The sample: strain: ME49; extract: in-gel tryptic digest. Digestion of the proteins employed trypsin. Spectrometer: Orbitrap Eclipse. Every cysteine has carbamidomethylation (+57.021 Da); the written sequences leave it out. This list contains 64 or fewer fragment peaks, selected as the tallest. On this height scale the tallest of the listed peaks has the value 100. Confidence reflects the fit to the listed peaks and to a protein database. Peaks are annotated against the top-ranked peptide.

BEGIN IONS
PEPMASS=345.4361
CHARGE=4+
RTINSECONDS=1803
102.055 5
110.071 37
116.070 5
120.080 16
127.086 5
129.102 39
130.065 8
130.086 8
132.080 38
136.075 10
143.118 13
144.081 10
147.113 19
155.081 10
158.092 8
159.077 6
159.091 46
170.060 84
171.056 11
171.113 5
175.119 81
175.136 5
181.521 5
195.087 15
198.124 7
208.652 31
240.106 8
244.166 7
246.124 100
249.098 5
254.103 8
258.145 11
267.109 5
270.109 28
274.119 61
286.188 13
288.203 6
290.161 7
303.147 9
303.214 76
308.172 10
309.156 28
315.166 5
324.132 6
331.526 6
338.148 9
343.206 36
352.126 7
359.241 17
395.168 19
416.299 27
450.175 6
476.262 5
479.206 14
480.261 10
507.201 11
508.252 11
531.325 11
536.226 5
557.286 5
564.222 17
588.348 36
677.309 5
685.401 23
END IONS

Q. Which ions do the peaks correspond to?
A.
175.119 → y1 +R
303.214 → y2 +K
416.299 → y3 +I
208.652 → y3^2+
531.325 → y4 +D
588.348 → y5 +G
685.401 → y6 +P
343.206 → y6^2+
331.526 → y9^3+ +HGI
158.092 → y1-NH3
286.188 → y2-NH3
270.109 → int. PGD
308.172 → int. HGI
324.132 → int. EHG
338.148 → int. AEH
395.168 → int. AEHG
102.055 → Imm-E
110.071 → Imm-H
159.091 → Imm-W

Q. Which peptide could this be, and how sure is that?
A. WAEHGIPGDIKR, probability 0.99

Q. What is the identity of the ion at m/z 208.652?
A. The ion at m/z 208.652 is y3^2+, corresponding to the last 3 residues (IKR), charge 2+.